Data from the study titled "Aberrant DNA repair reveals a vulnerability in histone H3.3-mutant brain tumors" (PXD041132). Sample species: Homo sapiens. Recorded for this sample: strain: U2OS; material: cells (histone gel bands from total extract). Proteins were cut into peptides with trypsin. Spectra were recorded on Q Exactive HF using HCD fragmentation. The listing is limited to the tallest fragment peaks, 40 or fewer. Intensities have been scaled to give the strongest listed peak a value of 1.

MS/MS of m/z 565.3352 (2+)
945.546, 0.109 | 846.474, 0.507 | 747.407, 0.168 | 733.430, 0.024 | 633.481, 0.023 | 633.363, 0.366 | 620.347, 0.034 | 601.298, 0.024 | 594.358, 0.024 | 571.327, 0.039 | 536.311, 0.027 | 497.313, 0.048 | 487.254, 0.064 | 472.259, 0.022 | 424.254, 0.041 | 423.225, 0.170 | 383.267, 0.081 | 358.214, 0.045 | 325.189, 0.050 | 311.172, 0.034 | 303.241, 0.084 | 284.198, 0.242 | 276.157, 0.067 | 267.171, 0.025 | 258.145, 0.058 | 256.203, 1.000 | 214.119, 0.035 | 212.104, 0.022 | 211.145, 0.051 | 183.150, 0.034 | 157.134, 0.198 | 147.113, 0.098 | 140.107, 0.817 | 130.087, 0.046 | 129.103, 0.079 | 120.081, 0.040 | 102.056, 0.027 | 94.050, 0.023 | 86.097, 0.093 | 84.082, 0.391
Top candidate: K[Propionyl]VVNPLFEK
Posterior probability: 90%
Modifications: propionylation on K1 | Elemental formula: C54H88N12O14 | Calculated mass: 1128.6543 Da | Precursor mass error: +1.4 ppm | Cleavages seen: 8 of 8 | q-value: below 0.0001 | Precursor neutral mass: 1128.656 Da
Peak identities:
84.082,imm K-NH3
86.097,imm L/I
102.056,imm E
120.081,imm F
129.103,y1-H2O
130.087,y1-NH3
147.113,y1
157.134,a1
183.150,int PL-CO
211.145,int PL
212.104,int NP
214.119,int VN
256.203,a2
258.145,y2-H2O
267.171,b2-NH3
276.157,y2
284.198,b2
311.172,int VNP
325.189,int NPL
358.214,int PLF
383.267,b3
423.225,y3
424.254,int VNPL
472.259,int NPLF
487.254,int PLFE
497.313,b4
536.311,y4
594.358,b5
633.363,y5
747.407,y6
846.474,y7
945.546,y8